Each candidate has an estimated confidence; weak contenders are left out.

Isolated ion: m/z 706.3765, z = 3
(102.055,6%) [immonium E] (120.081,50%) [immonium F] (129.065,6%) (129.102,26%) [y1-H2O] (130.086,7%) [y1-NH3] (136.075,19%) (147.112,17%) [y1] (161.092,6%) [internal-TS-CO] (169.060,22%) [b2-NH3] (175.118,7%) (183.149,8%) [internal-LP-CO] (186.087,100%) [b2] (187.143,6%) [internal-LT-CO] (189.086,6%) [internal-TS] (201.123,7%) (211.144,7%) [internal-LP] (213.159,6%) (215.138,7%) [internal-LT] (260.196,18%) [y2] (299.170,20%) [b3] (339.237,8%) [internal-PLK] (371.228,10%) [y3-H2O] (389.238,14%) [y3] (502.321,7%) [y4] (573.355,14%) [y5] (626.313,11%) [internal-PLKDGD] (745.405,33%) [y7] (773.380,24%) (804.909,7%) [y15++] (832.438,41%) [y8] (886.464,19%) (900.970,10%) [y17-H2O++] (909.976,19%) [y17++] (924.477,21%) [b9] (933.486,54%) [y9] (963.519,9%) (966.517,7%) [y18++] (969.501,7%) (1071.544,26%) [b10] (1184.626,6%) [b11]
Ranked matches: {"GQLPLKDGDFLTSGDAIELK": "99%"}
Modified residues: none
Theoretical neutral mass: 2116.1052 Da
Precursor error: +1.2 ppm
Explained intensity: 85%
Bonds covered: 13 of 19
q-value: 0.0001
Observed mass: 2116.108 Da
Order not fixed by the main ion series: G1-Q2, P4-L5, K6-D9, G14-D15

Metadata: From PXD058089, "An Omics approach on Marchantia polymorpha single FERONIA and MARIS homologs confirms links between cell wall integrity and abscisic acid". Biological source: Marchantia polymorpha. Recorded for this sample: run type: fraction series; material: thallus with rhizoids; pooled conditions: Tak-1, Tak-2, Mpfer-1, Mpmri-1; extract: strong cation exchange fractionation; fraction: SCX fraction 7. Proteins were subjected to digestion with trypsin. How were the spectra acquired? On Q Exactive Plus, using HCD.